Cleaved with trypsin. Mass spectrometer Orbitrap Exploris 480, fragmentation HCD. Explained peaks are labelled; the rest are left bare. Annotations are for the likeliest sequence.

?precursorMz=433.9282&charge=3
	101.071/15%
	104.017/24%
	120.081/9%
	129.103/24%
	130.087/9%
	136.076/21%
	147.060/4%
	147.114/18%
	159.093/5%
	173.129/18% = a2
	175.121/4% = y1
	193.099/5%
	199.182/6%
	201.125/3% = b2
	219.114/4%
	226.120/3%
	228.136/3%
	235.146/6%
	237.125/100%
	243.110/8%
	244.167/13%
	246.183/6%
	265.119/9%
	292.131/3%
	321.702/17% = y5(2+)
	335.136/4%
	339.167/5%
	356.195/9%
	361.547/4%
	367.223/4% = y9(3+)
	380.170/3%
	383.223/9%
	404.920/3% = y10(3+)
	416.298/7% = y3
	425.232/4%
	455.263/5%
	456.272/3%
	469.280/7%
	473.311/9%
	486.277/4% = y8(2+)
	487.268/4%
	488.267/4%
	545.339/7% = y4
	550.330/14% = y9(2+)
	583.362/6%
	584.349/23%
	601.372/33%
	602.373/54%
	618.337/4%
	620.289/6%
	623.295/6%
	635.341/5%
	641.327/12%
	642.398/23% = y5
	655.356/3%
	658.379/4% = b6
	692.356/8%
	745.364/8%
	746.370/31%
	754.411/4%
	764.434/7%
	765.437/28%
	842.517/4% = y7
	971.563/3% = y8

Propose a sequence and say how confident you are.
SLKESLPEKIR (0.99)